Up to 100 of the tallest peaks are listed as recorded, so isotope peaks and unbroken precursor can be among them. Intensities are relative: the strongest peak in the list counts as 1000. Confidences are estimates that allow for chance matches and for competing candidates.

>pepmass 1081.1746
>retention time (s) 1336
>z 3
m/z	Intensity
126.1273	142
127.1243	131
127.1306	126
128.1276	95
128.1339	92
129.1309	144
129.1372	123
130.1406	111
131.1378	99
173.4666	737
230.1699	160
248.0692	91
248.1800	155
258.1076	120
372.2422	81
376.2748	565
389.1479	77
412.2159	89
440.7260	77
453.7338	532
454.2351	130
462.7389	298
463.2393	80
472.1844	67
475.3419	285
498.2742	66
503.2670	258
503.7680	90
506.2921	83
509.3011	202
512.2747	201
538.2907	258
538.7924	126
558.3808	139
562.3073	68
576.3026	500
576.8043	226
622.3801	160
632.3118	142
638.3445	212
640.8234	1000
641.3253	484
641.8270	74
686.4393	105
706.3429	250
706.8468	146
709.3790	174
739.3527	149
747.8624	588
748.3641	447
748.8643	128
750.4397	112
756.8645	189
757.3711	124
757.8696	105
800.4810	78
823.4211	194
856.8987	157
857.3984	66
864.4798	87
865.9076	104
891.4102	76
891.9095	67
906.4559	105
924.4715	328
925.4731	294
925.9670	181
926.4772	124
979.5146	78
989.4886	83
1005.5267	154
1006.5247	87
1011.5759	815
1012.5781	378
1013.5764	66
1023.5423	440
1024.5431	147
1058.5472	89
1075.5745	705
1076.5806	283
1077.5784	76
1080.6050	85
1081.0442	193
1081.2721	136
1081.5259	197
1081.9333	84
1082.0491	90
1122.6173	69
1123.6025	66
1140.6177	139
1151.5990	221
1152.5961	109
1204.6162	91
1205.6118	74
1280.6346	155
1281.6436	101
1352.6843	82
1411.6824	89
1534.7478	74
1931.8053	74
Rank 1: (+229.16)-AAHEANTVQEMTMSC(+57.02)FEPNNQM(+15.99)VK(+229.16) 99%
Chemical formula: C129[13C]8H219N35[15N]2O45S4
Monoisotopic mass: 3240.5078 Da
Mass error: -1.8 ppm
Explained intensity: 85%
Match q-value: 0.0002
Precursor neutral mass: 3240.502 Da
Stretches of unproven order: A1-A2, M13-S14, C15-F16, P18-N19
Fragment ions: 640.8234 is b10++ | 1011.5759 is y7-CH4SO | 1075.5745 is y7 | 747.8624 is b12-H2O++ | 376.2748 is y1 | 453.7338 is b7-H2O++ | 576.3026 is b9++ | 641.3253 is b10++ 13C | 748.3641 is b12-H2O++ 13C | 1023.5423 is b8 | 1012.5781 is y7-CH4SO 13C | 924.4715 is b7 | 462.7389 is b7++ | 925.4731 is b7 13C | 475.3419 is y2 | 1076.5806 is y7 13C | 503.2670 is b8-H2O++ | 538.2907 is y7++ | 706.3429 is b11++ | 576.8043 is b9++ 13C | 1151.5990 is b9 | 638.3445 is b4 | 509.3011 is b3 | 512.2747 is b8++ | 823.4211 is b6 | 756.8645 is b12++ | 709.3790 is b5 | 622.3801 is y3 | 230.1699 is tag ion | 856.8987 is b14-H2O++ | 1280.6346 is b10 | 1005.5267 is b8-H2O | 1024.5431 is b8 13C | 706.8468 is b11++ 13C | 129.1309 is reporter ion | 126.1273 is reporter ion | 632.3118 is b10-NH3++ | 558.3808 is y3-CH4SO | 1140.6177 is y8-CH4SO | 127.1243 is reporter ion | 454.2351 is b7-H2O++ 13C | 748.8643 is b12-H2O++ 13C2 | 538.7924 is y7++ 13C | 127.1306 is reporter ion | 926.4772 is b7 13C2 | 757.3711 is b12++ 13C | 129.1372 is reporter ion | 258.1076 is int(QE) | 750.4397 is y4 | 130.1406 is reporter ion | 1152.5961 is b9 13C | 757.8696 is b12++ 13C2 | 906.4559 is b7-H2O | 686.4393 is y4-CH4SO | 865.9076 is b14++ | 1281.6436 is b10 13C | 131.1378 is reporter ion | 128.1276 is reporter ion | 128.1339 is reporter ion | 248.0692 is int(SC(+57.02)) | 1204.6162 is y8 | 503.7680 is b8-H2O++ 13C | 1411.6824 is b11 | 1058.5472 is y7-NH3 | 412.2159 is b6++ | 864.4798 is y5 | 1006.5247 is b8-H2O 13C | 506.2921 is y7-CH4SO++ | 372.2422 is b2 | 463.2393 is b7++ 13C | 800.4810 is y5-CH4SO | 389.1479 is int(QEM) | 1077.5784 is y7 13C2 | 641.8270 is b10++ 13C2 | 1205.6118 is y8 13C | 1534.7478 is y11-CH4SO | 857.3984 is b14-H2O++ 13C | 1013.5764 is y7-CH4SO 13C2 | 1123.6025 is a9

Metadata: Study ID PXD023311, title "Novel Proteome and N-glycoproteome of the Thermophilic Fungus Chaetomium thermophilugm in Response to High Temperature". Species: Thermochaetoides thermophila. The study asks how the thermophilic fungus Chaetomium thermophilum adapts to high temperature. Mycelia grown for 3 days at the minimum, optimum and maximum growth temperatures (30, 50 and 55 °C) were compared by TMT-labelled quantitative proteomics and HILIC-enriched N-glycoproteomics. Experimental condition: strain: CGMCC 3.17990; material: mycelium; medium: CCM medium; time: 3 days growth; temperature: 30, 50 and 55 °C mixed in one TMT set; fraction: 15. The proteins had been digested by trypsin. The peptide ions were fragmented by HCD; the mass spectrometer was Q Exactive Plus.